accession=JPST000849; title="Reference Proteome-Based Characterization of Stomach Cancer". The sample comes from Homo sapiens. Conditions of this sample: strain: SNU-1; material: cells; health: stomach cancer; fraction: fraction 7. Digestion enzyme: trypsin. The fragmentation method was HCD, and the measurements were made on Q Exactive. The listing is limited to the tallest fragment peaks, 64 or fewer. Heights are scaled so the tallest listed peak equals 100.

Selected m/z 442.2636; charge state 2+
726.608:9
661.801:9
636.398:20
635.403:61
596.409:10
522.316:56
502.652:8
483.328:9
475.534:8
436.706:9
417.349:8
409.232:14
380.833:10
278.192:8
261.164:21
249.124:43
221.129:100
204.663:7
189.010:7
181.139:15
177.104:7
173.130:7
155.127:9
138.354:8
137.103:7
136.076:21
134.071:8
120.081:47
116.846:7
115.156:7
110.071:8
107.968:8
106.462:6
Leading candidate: TFLLMPR(+6)
Confidence: 99%
Lower-ranked matches: -
Modifications: a heavy SILAC label on R7 | Precursor mass error: +3.8 ppm | Matched intensity: 63% | Bond coverage: 5 of 6 | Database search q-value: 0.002 | Protein: Equilibrative nucleobase transporter 1 (SLC43A3, Q8NBI5) | Position in protein: 204-210 | Organism: Homo sapiens | Precursor neutral mass: 882.513 Da | Residues the ladder does not order: T1-F2
Annotation: y1 (181.139), y2 (278.192), y3 (409.232), y4 (522.316), y5 (635.403), b2 (249.124), y2-17 (261.164), a2 (221.129), imm(F) (120.081)